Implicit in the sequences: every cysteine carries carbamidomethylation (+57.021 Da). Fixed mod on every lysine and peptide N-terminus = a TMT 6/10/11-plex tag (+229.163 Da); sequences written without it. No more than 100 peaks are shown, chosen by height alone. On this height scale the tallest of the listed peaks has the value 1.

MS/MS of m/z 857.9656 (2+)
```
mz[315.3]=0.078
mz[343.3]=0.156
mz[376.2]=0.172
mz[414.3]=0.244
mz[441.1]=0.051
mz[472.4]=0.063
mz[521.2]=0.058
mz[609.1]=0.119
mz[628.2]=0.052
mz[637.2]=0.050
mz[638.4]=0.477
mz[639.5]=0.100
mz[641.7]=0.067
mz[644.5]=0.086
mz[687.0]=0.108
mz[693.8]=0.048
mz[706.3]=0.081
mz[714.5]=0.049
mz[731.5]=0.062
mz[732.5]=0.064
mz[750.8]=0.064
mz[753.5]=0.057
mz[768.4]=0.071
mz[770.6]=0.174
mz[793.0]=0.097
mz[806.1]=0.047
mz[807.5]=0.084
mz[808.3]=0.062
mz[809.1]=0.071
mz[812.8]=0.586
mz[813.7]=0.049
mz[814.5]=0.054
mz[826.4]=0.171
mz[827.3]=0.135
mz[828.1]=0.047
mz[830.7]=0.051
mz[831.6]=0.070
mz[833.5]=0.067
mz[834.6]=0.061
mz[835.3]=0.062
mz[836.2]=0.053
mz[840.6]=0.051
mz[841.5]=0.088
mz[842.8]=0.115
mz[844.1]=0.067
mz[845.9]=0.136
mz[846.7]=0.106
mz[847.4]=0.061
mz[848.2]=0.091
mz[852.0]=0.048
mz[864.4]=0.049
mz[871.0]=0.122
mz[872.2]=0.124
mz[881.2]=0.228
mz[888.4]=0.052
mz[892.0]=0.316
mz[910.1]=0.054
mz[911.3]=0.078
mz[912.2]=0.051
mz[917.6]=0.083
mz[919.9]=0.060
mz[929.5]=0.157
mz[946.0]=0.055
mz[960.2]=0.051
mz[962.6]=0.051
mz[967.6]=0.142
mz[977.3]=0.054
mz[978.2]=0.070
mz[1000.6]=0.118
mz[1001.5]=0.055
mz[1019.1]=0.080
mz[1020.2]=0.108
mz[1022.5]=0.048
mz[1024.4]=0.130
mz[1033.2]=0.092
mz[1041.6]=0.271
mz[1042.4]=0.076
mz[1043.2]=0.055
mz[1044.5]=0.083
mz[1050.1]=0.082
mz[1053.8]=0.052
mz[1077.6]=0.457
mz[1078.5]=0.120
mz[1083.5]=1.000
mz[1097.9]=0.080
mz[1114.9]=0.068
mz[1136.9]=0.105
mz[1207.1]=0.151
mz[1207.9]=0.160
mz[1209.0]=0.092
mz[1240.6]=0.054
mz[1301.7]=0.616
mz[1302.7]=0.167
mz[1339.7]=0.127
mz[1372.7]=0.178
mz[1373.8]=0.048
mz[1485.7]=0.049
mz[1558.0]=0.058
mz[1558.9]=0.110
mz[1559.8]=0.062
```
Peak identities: 376.2 (y1); 638.4 (y3); 753.5 (y4); 1044.5 (y6); 1301.7 (y8); 1372.7 (y9); 687.0 (y9²⁺); 343.3 (b1); 414.3 (b2); 962.6 (b6); 1077.6 (b7); 1240.6 (b8); 1339.7 (b9); 864.4 (y5-NH3); 315.3 (a1); 639.5 (y3+i); 1078.5 (b7+i); 1302.7 (y8+i); 1373.8 (y9+i)
Plausible peptides:
1. IAPCYQDYVK, 0.99
Modifications: only the fixed ones; Calculated monoisotopic mass: 1713.9166 Da; Intensity explained: 28%; Bonds covered: 7 of 9; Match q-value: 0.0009; Source protein: Integrin alpha-4 (ITGA4, P13612); Order not shown by the fragments: P3-C4, Y5-Q6

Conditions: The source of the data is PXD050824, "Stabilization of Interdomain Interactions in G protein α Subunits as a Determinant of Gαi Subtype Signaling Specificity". Organism of origin: Homo sapiens. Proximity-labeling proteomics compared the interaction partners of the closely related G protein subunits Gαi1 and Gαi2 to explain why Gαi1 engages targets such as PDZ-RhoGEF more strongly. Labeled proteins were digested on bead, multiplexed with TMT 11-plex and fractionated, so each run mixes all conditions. The digestion used trypsin. Recorded with CID fragmentation (instrument: Orbitrap Fusion). Expect fragment mass errors of up to 0.5 m/z.